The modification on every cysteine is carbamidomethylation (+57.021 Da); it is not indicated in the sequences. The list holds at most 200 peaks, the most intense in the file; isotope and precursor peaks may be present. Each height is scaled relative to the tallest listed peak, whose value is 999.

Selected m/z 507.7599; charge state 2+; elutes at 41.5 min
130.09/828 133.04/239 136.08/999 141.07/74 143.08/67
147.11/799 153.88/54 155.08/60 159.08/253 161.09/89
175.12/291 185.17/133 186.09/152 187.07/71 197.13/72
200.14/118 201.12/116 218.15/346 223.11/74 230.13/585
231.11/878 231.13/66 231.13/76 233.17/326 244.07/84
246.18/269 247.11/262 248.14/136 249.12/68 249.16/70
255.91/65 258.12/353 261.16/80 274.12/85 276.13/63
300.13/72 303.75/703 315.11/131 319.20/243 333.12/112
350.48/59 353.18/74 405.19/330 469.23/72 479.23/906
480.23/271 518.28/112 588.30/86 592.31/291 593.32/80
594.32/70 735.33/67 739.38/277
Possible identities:
1. QFFICTAK (confidence 0.99)
Modifications: only the fixed ones
Molecular formula: C47H71N11O12S
Precursor mass error: +4.7 ppm
Matched intensity: 58%
Bond coverage: 6 of 7
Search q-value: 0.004
Species: Equus caballus
Observed mass: 1013.505 Da
Residues the ladder does not order: Q1-F2
Ion assignments: 147.11 y1 +K, 218.15 y2 +A, 319.20 y3 +T, 479.23 y4 +C, 592.31 y5 +I, 739.38 y6 +F, 276.13 b2 +QF, 130.09 y1-NH3, 200.14 y2-H2O, 201.12 y2-NH3, 231.11 y4-H2O^2+, 258.12 b2-H2O, 405.19 b3-H2O, 518.28 b4-H2O, 248.14 a2, 233.17 internal-FI-CO, 261.16 internal-FI, 274.12 internal-IC, 315.11 internal-CTA-H2O, 333.12 internal-CTA, 133.04 imm C(cam), 480.23 y4 M+1, 593.32 y5 M+1

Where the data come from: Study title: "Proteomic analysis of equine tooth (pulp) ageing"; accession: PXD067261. In terms of species, the sample is from Equus caballus. Conditions of this sample: material: dental pulp of cheek tooth; extract: guanidine hydrochloride extract. The peptides come from proteins digested with trypsin. Acquisition instrument: Q Exactive HF.